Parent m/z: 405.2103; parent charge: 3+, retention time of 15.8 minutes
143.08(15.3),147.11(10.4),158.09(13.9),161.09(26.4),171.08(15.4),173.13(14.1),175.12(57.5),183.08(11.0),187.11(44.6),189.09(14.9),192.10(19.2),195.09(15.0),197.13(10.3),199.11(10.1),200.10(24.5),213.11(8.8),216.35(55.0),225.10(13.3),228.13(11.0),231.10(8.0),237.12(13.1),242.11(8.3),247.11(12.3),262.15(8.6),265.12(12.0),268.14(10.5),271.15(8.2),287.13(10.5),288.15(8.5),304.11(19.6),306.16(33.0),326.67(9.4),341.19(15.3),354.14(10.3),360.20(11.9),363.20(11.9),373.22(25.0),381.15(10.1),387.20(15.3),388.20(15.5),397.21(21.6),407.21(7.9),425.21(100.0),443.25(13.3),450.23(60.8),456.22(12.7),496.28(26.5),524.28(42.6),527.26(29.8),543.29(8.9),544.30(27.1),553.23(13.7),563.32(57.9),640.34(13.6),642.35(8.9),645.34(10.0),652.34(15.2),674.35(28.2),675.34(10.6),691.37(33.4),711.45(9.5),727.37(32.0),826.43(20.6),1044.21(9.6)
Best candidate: TSAQVSLADGHK (confidence 99%)
Elemental formula: C50H84N16O19; Monoisotopic mass: 1212.6099 Da; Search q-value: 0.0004; Taxon: Bos taurus; Order taken from the database: T1-S2, A3-Q4, G10-H11
Peak identities:
143.08(15.3) = unknown,147.11(10.4) = y1,158.09(13.9) = unknown,161.09(26.4) = a2,171.08(15.4) = b2-H2O,173.13(14.1) = unknown,175.12(57.5) = unknown,183.08(11.0) = unknown,187.11(44.6) = unknown,189.09(14.9) = b2,192.10(19.2) = unknown,195.09(15.0) = unknown,197.13(10.3) = unknown,199.11(10.1) = unknown,200.10(24.5) = unknown,213.11(8.8) = unknown,216.35(55.0) = unknown,225.10(13.3) = unknown,228.13(11.0) = unknown,231.10(8.0) = unknown,237.12(13.1) = unknown,242.11(8.3) = b3-H2O,247.11(12.3) = unknown,262.15(8.6) = unknown,265.12(12.0) = unknown,268.14(10.5) = unknown,271.15(8.2) = unknown,287.13(10.5) = unknown,288.15(8.5) = unknown,304.11(19.6) = unknown,306.16(33.0) = unknown,326.67(9.4) = unknown,341.19(15.3) = y3,354.14(10.3) = unknown,360.20(11.9) = unknown,363.20(11.9) = unknown,373.22(25.0) = unknown,381.15(10.1) = unknown,387.20(15.3) = unknown,388.20(15.5) = unknown,397.21(21.6) = unknown,407.21(7.9) = unknown,425.21(100.0) = unknown,443.25(13.3) = unknown,450.23(60.8) = unknown,456.22(12.7) = y4,496.28(26.5) = unknown,524.28(42.6) = unknown,527.26(29.8) = y5,543.29(8.9) = unknown,544.30(27.1) = unknown,553.23(13.7) = unknown,563.32(57.9) = unknown,640.34(13.6) = y6,642.35(8.9) = unknown,645.34(10.0) = unknown,652.34(15.2) = unknown,674.35(28.2) = unknown,675.34(10.6) = unknown,691.37(33.4) = unknown,711.45(9.5) = unknown,727.37(32.0) = y7,826.43(20.6) = y8,1044.21(9.6) = unknown

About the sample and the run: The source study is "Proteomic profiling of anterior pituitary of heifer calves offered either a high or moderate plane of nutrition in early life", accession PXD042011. The sample was sourced from Bos taurus. Sample conditions: material: anterior pituitary; time: 21 weeks of age. The proteins underwent trypsin digestion. Peptides were fragmented with HCD and the spectra were recorded on Q Exactive HF.